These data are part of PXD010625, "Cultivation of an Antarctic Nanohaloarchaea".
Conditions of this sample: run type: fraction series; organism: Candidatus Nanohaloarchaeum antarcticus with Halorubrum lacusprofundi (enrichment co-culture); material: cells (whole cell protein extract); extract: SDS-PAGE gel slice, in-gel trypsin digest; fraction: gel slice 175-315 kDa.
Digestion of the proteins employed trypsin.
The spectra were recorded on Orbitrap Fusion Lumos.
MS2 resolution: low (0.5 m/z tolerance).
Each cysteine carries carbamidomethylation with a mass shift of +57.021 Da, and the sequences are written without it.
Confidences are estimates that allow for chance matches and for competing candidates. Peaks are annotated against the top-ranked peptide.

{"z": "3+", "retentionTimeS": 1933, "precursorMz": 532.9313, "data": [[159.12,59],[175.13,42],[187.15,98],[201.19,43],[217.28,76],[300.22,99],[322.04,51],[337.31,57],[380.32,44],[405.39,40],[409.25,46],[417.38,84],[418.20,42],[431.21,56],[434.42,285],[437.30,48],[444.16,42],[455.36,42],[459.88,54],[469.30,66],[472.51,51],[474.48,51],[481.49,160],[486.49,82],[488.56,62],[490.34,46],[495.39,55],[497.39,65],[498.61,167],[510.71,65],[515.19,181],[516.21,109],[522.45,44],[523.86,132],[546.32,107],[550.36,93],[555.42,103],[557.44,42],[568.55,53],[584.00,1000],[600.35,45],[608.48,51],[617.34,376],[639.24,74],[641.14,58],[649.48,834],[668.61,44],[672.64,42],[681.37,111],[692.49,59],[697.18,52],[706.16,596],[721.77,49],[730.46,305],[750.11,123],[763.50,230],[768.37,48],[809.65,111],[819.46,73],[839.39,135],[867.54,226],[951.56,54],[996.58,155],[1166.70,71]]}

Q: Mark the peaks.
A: 175.13 = y1; 417.38 = y3; 546.32 = y4; 617.34 = y5; 996.58 = y8; 498.61 = y8 2+; 555.42 = y9 2+; 1166.70 = y10; 584.00 = y10 2+; 649.48 = y11 2+; 706.16 = y12 2+; 763.50 = y13 2+; 187.15 = b2; 300.22 = b3; 431.21 = b4; 600.35 = y5-NH3; 159.12 = a2; 434.42 = y7 2+ or b8 2+; 730.46 = y6 or b7; 867.54 = y7 or b8

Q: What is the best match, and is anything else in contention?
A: ADLMGLEHIAENQR
Confidence: firm

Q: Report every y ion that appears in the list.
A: y1, y3, y4, y5, y8, y9, y10, y11, y12 and y13.

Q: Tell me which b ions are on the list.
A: b2, b3 and b4.

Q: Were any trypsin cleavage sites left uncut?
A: No missed cleavages.

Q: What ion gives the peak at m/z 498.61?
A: The peak at m/z 498.61 is y8 2+: the last 8 residues (EHIAENQR), charge 2+.